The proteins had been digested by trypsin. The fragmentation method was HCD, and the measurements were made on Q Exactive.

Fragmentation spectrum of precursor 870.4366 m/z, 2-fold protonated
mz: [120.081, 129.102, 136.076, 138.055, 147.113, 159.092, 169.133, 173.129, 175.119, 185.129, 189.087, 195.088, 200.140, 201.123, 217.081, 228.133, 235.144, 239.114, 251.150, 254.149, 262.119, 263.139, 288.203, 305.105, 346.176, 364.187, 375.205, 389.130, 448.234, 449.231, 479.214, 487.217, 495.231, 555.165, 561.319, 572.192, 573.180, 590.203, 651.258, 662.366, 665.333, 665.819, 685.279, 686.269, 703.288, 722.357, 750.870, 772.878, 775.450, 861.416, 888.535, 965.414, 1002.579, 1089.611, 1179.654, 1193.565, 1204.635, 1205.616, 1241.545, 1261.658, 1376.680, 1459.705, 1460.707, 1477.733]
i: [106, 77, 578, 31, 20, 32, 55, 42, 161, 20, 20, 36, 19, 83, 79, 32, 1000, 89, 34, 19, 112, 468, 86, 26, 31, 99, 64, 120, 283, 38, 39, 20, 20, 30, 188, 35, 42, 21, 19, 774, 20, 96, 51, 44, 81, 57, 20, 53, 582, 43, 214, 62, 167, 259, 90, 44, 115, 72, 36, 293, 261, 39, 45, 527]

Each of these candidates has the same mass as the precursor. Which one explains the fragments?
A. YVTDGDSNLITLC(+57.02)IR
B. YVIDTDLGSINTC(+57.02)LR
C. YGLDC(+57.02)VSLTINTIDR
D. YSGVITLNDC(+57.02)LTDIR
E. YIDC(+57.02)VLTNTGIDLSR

The answer is A.

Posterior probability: 0.99
Fragment assignments:
175.119 → y1+
288.203 → y2+
448.234 → y3+
561.319 → y4+
662.366 → y5+
775.450 → y6+
888.535 → y7+
1002.579 → y8+
1089.611 → y9+
1204.635 → y10+
1261.658 → y11+
1376.680 → y12+
1477.733 → y13+
263.139 → b2+
364.187 → b3+
479.214 → b4+
651.258 → b6+
965.414 → b9+
1460.707 → y13-NH3+
346.176 → b3-H2O+
235.144 → a2+
173.129 → internal-VT-CO
189.087 → internal-TD-CO
200.140 → internal-NL-CO
201.123 → internal-VT
217.081 → internal-TD
228.133 → internal-NL
389.130 → internal-TDGD
136.076 → immonium Y